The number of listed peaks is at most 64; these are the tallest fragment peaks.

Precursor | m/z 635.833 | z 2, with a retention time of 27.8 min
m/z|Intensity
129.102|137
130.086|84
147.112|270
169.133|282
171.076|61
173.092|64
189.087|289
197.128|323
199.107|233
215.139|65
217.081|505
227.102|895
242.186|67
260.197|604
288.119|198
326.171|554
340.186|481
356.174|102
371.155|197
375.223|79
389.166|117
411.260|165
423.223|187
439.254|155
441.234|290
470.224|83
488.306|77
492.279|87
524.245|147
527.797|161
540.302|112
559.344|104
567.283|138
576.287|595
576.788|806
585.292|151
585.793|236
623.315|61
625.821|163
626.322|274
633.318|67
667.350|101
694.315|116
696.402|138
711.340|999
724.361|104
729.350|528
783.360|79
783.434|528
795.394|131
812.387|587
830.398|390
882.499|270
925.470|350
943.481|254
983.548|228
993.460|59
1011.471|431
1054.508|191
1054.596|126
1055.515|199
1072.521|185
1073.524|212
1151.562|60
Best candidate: SEATVSHALDIK (99%)
Cleavages seen: 10 of 11
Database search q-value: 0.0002
Termini: one end was not made by the enzyme
Order not fixed by the main ion series: S1-E2
Identified fragments: 147.11 = y1, 260.20 = y2, 375.22 = y3, 488.31 = y4, 559.34 = y5, 696.40 = y6, 783.43 = y7, 882.50 = y8, 983.55 = y9, 492.28 = y9++, 1054.60 = y10, 527.80 = y10++, 217.08 = b2, 288.12 = b3, 389.17 = b4, 783.36 = b8, 1011.47 = b10, 129.10 = y1-H2O, 130.09 = y1-NH3, 242.19 = y2-H2O, 371.16 = b4-H2O, 470.22 = b5-H2O, 694.32 = b7-H2O, 993.46 = b10-H2O, 189.09 = a2

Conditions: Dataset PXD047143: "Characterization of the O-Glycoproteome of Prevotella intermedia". Species of origin: Prevotella intermedia ATCC 25611 = DSM 20706. Proteolytic enzyme: trypsin. The measurements were made on Orbitrap Fusion Lumos.